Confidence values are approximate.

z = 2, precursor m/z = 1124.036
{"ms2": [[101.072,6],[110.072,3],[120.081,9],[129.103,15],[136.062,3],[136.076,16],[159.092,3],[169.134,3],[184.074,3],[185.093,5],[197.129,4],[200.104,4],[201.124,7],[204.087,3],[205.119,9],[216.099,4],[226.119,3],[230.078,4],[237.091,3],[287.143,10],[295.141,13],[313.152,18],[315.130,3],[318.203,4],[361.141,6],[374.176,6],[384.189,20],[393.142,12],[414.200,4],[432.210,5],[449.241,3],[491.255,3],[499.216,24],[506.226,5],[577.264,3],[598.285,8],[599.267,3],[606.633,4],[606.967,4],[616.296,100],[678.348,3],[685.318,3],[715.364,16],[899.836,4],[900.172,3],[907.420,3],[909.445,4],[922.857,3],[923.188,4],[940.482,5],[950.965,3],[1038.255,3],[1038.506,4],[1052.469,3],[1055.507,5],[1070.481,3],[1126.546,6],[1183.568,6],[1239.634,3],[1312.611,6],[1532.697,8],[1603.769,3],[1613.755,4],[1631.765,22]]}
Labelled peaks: 432.210 -> y4, 616.296 -> y6, 715.364 -> y7, 230.078 -> b2, 393.142 -> b3, 506.226 -> b4, 577.264 -> b5, 907.420 -> b8, 1070.481 -> b9, 1183.568 -> b10, 1312.611 -> b11, 685.318 -> b12^2, 1532.697 -> b13, 1631.765 -> b14, 414.200 -> y4-18, 598.285 -> y6-18, 599.267 -> y6-17, 1052.469 -> b9-18, 1613.755 -> b14-18, 1603.769 -> a14, 169.134 -> int VP-28, 185.093 -> int PS, 197.129 -> int VP, 200.104 -> int QA, 216.099 -> int SQ, 295.141 -> int PSQ-18, 313.152 -> int PSQ, 315.130 -> int QAD, 384.189 -> int PSQA, 499.216 -> int PSQAD, 101.072 -> Q immonium, 136.076 -> Y immonium
ID: NDYLADKSYIEGYVPSQADV
ID confidence: 99%
Other possibilities: none found
PTMs: none
Formula: C100H147N23O36
Intensity explained: 69%
Bonds covered: 12 of 19
Source protein: Elongation factor 1-beta (Eef1b, O70251)
Position in protein: 16-35
Protein's organism: Mus musculus
Observed mass: 2246.057 Da

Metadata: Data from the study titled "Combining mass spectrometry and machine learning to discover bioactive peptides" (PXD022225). The origin of the sample is Mus musculus. Peptidome map of seven metabolically active mouse tissues (liver, muscle, ileum, brain, pancreas, epididymal and subcutaneous fat) from four diabetes-research mouse groups: leptin receptor-deficient db/db versus db/+ on C57BL/KS, and C57BL/6J on low-fat versus high-fat diet, with 12 animals per group. The data were used to train a machine learning model that ranks candidate bioactive peptides, some of which were then tested for function. Data were acquired on peptides that had not been treated with a protease. Fragmentation method: HCD.